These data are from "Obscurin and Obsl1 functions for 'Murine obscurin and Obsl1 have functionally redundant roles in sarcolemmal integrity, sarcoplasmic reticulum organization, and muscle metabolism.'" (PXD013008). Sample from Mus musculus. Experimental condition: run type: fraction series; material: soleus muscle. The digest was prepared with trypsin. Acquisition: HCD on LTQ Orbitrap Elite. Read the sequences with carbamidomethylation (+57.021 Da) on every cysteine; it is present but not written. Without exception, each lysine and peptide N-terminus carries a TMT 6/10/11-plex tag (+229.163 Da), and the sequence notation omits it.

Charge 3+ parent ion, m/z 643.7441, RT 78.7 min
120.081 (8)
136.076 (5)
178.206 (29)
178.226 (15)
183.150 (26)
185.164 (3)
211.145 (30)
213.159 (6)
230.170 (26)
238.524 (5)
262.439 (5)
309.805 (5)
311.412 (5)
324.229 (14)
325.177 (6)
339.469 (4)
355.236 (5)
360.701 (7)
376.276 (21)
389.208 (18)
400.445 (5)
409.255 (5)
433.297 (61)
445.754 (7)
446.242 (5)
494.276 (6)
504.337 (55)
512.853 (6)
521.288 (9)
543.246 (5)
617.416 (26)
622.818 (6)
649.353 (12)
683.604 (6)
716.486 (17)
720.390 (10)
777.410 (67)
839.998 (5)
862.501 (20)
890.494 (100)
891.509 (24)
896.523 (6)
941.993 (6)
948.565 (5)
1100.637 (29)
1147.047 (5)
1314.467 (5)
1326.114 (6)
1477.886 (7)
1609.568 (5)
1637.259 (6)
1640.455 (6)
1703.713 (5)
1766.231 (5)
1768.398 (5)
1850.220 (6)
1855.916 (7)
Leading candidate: YQQAGLPLIVLAGK
Certainty: highly likely
Other candidates: none found
Calculated monoisotopic mass: 1928.1865 Da | Precursor mass error: +12.4 ppm | Explained intensity: 66% | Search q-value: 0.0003 | Species: Mus musculus
What each peak is:
ion	m/z
immonium Y	136.076
internal-LP-CO	183.150
internal-IV-CO	185.164
internal-LP	211.145
internal-IV	213.159
intact tag	230.170
internal-LPL	324.229
y1	376.276
y2	433.297
y3	504.337
b2	521.288
y4	617.416
b3	649.353
y5	716.486
b4	720.390
b5	777.410
a6	862.501
b6	890.494
b8	1100.637